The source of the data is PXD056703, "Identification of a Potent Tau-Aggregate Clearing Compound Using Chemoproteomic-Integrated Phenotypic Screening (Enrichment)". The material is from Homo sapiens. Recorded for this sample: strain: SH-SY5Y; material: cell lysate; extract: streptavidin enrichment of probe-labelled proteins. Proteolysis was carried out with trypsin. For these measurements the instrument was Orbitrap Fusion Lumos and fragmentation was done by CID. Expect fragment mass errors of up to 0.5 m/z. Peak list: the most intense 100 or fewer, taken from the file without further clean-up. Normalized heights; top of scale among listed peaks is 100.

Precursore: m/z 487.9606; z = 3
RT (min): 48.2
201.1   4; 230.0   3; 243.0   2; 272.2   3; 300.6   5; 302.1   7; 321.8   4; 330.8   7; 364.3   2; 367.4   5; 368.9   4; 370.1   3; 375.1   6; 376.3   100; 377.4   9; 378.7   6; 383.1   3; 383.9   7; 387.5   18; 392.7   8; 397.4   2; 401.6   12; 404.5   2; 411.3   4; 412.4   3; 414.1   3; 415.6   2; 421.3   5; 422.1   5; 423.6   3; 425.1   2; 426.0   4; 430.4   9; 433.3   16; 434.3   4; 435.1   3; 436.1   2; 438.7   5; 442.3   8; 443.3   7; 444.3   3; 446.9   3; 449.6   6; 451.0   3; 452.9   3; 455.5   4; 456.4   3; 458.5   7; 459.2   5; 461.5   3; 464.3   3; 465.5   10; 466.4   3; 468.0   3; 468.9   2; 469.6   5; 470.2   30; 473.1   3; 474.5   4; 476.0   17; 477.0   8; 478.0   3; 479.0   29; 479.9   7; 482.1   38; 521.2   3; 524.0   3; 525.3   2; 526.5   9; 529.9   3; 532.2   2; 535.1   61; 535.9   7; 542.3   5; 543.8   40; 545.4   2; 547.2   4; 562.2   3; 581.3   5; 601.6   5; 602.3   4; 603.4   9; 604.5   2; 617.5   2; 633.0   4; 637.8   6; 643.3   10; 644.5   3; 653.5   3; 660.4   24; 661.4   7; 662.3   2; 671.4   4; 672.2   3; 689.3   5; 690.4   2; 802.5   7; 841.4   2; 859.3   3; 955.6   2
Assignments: {"376.3": "y1", "377.4": "y1+i", "387.5": "y5²⁺", "401.6": "b5²⁺", "430.4": "b6²⁺", "470.2": "b2-NH3", "482.1": "prec-H2O³⁺", "535.1": "b8-H2O²⁺", "543.8": "b8²⁺", "603.4": "y3", "604.5": "y3+i", "643.3": "y4-NH3", "644.5": "y4-NH3+i", "660.4": "y4", "661.4": "y4+i", "689.3": "b4", "690.4": "b4+i", "802.5": "b5"}
Possible peptides:
  EK(tmt)DSLGNLK(tmt) (95%)
Chemical formula: C58[13C]8H114N14[15N]2O20
Precursor mass error: -0.3 ppm
From protein: Nesprin-2 (SYNE2, Q8WXH0)
Protein positions: 2570-2578
Protein's organism: Homo sapiens
Observed mass: 1460.860 Da
Stretches of unproven order: E1-S4, N7-L8